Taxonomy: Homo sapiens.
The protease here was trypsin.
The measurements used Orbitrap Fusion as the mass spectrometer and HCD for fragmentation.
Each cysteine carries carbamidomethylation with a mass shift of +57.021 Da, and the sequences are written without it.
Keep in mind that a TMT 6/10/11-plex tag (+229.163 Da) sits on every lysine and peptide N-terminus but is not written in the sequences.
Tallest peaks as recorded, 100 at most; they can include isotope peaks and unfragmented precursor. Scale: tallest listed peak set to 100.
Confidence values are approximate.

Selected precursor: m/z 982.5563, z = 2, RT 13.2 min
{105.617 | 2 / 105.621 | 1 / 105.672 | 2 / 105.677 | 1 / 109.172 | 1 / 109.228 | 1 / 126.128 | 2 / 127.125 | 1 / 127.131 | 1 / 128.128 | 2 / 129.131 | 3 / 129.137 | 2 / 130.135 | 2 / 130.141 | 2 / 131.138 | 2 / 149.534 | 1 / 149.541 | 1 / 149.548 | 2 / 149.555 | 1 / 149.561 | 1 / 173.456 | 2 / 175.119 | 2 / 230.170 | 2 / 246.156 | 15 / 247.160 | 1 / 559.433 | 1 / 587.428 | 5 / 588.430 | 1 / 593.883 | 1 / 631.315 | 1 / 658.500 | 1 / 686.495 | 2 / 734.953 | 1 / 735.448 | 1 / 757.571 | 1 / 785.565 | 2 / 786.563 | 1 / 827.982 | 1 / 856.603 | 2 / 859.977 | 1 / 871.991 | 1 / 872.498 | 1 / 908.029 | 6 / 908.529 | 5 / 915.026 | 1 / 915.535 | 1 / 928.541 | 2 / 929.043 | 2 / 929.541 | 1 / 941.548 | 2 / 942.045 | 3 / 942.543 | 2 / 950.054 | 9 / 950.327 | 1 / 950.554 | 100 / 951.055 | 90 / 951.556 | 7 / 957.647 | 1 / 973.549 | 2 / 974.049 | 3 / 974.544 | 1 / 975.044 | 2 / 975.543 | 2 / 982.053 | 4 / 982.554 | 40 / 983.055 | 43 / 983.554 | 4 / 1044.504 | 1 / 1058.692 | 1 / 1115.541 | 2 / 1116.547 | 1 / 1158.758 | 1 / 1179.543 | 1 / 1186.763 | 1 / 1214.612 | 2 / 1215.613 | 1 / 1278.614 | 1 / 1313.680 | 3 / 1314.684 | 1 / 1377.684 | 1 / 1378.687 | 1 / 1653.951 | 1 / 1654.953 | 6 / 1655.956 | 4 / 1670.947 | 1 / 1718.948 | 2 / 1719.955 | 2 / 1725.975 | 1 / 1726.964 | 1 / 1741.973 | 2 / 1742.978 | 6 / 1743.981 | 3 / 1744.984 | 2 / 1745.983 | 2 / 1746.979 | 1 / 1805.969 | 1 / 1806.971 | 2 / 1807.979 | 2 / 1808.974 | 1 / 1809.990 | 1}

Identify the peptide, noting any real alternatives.
KVVATTQM(+15.99)QAADAR
Assignment confidence: 0.99
Close rivals: none

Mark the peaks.
950.554: p-CH4SO++, 951.055: p-CH4SO++ isotope, 983.055: p++ isotope, 982.554: p++, 246.156: y2, 951.556: p-CH4SO++ 2nd isotope, 1654.953: b12-CH4SO, 587.428: b1, 1655.956: b12-CH4SO isotope, 983.554: p++ 2nd isotope, 129.131: reporter ion, 974.049: p-H2O++ isotope, 1313.680: y13-CH4SO, 130.141: reporter ion, 785.565: b3, 686.495: b2, 128.128: reporter ion, 1718.948: b12, 973.549: p-H2O++, 230.170: tag ion, 1719.955: b12 isotope, 975.044: p-H2O++ 3rd isotope, 130.135: reporter ion, 1214.612: y12-CH4SO, 175.119: y1, 1115.541: y11-CH4SO, 129.137: reporter ion, 131.138: reporter ion, 126.128: reporter ion, 856.603: b4, 127.131: reporter ion, 757.571: a3, 1314.684: y13-CH4SO isotope, 1186.763: b7, 957.647: b5, 1377.684: y13, 559.433: a1, 974.544: p-H2O++ 2nd isotope, 1116.547: y11-CH4SO isotope, 588.430: b1 isotope, 1158.758: a7, 1179.543: y11, 247.160: y2 isotope, 1215.613: y12-CH4SO isotope, 1278.614: y12, 658.500: a2, 786.563: b3 isotope, 1058.692: b6, 1044.504: y10-CH4SO, 1378.687: y13 isotope, 631.315: y6, 859.977: b12++, 593.883: b7++, 127.125: reporter ion

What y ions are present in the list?
y1, y2, y6, y11, y12 and y13.